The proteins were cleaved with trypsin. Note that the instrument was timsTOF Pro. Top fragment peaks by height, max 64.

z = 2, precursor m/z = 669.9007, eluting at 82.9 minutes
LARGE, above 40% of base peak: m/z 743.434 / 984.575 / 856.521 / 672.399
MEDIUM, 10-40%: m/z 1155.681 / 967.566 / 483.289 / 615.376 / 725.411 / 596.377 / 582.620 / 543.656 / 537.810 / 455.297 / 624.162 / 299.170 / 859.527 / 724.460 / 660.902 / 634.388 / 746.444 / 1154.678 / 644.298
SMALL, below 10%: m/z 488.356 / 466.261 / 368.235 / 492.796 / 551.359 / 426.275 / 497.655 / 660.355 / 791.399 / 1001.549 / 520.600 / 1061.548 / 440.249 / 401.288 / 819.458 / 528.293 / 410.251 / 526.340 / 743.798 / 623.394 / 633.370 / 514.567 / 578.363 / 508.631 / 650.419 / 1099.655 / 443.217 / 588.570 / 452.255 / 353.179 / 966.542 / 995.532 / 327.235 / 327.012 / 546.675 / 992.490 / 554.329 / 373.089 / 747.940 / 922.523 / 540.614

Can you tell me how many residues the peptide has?
Residues: 13.

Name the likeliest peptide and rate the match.
ALGLQIAGVDLIR
Probability correct: 99%

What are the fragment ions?
y3 +LIR = 401.288, y5 +VD = 615.376, y6 +G = 672.399, y7 +A = 743.434, y8 +I = 856.521, y9 +Q = 984.575, y9 2+ = 492.796, y11 +GL = 1154.678, y12 2+ +L = 634.388, b5 = 483.289, b6 +I = 596.377, y9-NH3 = 967.566, b5-NH3 = 466.261, b6-H2O = 578.363, a5 = 455.297, precursor-H2O 2+ = 660.902, internal-GLQ = 299.170

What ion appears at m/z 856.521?
The annotation at m/z 856.521 is y8, which stands for the last 8 residues (IAGVDLIR), charge 1+.